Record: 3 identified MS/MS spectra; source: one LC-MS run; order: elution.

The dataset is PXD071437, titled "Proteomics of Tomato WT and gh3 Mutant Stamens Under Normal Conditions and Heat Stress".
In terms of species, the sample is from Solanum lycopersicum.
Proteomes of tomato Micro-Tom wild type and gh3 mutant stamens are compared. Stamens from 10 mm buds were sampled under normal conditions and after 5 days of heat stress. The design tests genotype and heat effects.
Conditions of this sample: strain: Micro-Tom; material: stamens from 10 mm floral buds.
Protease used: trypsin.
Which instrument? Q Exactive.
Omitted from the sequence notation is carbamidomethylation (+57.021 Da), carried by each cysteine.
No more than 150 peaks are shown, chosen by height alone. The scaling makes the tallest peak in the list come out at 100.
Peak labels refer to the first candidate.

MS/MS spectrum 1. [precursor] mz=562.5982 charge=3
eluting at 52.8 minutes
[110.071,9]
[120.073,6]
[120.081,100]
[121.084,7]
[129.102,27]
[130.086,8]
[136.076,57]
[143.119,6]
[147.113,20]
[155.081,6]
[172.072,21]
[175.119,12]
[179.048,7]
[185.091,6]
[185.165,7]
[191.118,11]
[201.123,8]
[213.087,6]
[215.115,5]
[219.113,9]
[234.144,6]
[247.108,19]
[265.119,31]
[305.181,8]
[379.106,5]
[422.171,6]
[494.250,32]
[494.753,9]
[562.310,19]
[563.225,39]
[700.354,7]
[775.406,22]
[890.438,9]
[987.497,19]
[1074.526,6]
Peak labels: [(147.113, "y1 +K"), (234.144, "y2 +S"), (305.181, "y3 +A"), (775.406, "y7"), (890.438, "y8 +D"), (987.497, "y9 +P"), (494.250, "y9^2+"), (1074.526, "y10 +S"), (129.102, "y1-H2O"), (130.086, "y1-NH3"), (201.123, "y4-NH3^2+"), (422.171, "b3-H2O"), (265.119, "a2"), (185.091, "internal SP"), (191.118, "internal FA-CO"), (213.087, "internal PD"), (219.113, "internal FA"), (110.071, "Imm-H"), (120.081, "Imm-F"), (136.076, "Imm-Y"), (121.084, "Imm-F iso1"), (494.753, "y9^2+ iso1")]
Peptide: EYFATSPDYGHLASK (confident, 99%)
Intensity explained: 72% | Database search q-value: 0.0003 | Precursor neutral mass: 1684.773 Da | Order taken from the database: E1-T5, Y9-L12

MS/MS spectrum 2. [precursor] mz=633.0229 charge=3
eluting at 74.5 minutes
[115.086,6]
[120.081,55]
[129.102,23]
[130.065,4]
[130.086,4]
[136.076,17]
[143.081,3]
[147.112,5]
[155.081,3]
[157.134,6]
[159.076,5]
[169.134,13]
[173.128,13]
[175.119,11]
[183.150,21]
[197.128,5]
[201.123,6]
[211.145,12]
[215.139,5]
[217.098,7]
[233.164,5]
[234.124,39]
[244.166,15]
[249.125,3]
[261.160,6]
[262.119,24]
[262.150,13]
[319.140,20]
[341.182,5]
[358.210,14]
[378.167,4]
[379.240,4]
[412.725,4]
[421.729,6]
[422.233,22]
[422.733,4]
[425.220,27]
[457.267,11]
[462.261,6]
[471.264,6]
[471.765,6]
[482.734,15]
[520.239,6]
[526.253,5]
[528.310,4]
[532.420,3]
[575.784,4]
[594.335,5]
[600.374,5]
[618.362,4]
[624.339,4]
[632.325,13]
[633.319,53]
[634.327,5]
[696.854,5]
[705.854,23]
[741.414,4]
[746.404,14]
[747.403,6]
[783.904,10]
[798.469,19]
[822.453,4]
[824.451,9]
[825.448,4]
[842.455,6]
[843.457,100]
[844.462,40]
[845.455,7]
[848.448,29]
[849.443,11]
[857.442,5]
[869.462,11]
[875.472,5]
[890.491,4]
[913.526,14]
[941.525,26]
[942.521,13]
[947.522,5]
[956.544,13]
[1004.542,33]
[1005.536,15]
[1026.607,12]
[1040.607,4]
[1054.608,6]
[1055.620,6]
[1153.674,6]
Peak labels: [(175.119, "y1 +R"), (262.150, "y2 +S"), (520.239, "y4 +EE"), (746.404, "y6 +II"), (843.457, "y7 +P"), (422.233, "y7^2+"), (956.544, "y8 +L"), (1055.620, "y9 +V"), (528.310, "y9^2+"), (594.335, "b5"), (741.414, "b6 +F"), (842.455, "b7 +T"), (421.729, "b7^2+"), (941.525, "b8 +V"), (471.264, "b8^2+"), (1054.608, "b9 +L"), (824.451, "b7-H2O"), (412.725, "b7-H2O^2+"), (462.261, "b8-H2O^2+"), (913.526, "a8"), (1026.607, "a9"), (120.081, "Imm-F"), (422.733, "y7^2+ iso1"), (471.765, "b8^2+ iso1"), (825.448, "b7-H2O iso1"), (844.462, "y7 iso1"), (942.521, "b8 iso1")]
Peptide: KPRPDFTVLPIIEESR (confident, 99%)
Intensity explained: 39% | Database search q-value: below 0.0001 | Precursor neutral mass: 1896.047 Da | Order taken from the database: K1-D5
Probably mixed in: NFGVTEFINPK (2+, m/z 633.33): y1 147.112, y2 244.166, b2 262.119, b3 319.140, y3 358.210, y5 618.362, y6 747.403, y7 848.448, y8 947.522, y9 1004.542

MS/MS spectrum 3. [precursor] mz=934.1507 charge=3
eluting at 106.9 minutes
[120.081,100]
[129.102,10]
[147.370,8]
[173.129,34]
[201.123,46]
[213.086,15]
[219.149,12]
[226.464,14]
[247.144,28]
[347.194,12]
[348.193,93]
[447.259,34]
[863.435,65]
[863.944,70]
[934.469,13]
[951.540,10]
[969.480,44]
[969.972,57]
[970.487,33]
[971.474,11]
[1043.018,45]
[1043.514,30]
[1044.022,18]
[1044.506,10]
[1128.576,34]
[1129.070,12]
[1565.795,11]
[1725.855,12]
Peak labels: [(347.194, "y3 +AEK"), (1725.855, "y15"), (863.435, "y15^2+"), (969.480, "y17^2+ +PD"), (1043.018, "y18^2+ +F"), (201.123, "b2 +SI"), (348.193, "b3 +F"), (447.259, "b4 +V"), (129.102, "y1-H2O"), (173.129, "a2"), (213.086, "internal PD"), (219.149, "internal FV-CO"), (247.144, "internal FV"), (120.081, "Imm-F"), (863.944, "y15^2+ iso1"), (1043.514, "y18^2+ iso1"), (1044.022, "y18^2+ iso2")]
Peptide: SIFVVGIFPDPSGEKFENYLTLAEK (fairly confident, 90%)
Intensity explained: 76% | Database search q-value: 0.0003 | Precursor neutral mass: 2799.430 Da | Order taken from the database: S1-I2, V5-I7, P9-D10, P11-L22, A23-K25